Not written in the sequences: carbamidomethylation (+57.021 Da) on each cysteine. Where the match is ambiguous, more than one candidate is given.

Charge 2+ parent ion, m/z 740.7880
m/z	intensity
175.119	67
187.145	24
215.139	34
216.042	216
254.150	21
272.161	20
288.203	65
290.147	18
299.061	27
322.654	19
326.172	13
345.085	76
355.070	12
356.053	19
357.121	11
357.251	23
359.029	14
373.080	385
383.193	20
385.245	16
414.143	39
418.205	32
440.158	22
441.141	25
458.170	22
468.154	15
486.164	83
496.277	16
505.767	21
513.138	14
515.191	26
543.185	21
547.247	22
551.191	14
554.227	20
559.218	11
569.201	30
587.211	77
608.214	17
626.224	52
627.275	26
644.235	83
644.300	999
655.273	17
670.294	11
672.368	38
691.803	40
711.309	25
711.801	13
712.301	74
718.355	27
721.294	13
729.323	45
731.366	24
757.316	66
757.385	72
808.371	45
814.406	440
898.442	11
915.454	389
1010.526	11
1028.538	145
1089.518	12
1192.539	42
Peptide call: Y(ph)ELT(ph)GLPEQDR - 90%
Chemical formula: C57H91N15O27P2; Calculated monoisotopic mass: 1479.5684 Da; Measured neutral mass: 1479.561 Da
Fragment matches:
- y1, 175.119
- y2, 290.147
- y3, 418.205
- y4, 547.247
- y5, 644.300
- y5++, 322.654
- y6, 757.385
- y7, 814.406
- b2, 373.080
- b3, 486.164
- y5-NH3, 627.275
- y9-H3PO4, 1010.526
- y9-H3PO4++, 505.767
- b2-H2O, 355.070
- b3-H2O, 468.154
- b4-H3PO4, 569.201
- b5-H3PO4, 626.224
- a1, 216.042
- a2, 345.085
- a3, 458.170
- parent-H3PO4++, 691.803

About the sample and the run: Reanalysis of public phosphoproteomics data to estimate false localisation rate of phosphosites using a non-modifiable decoy amino acid (alanine, leucine, glycine, glutamate, aspartate, proline). These runs are a synthetic phosphopeptide library dataset with known phosphosites, used as an answer key to compare decoy-based, model-based and answer-key FLR estimates across search pipelines. Sample conditions: run type: standard; material: synthetic phosphopeptide library; library pool: 4. No biological sample was used; the peptides were synthesised.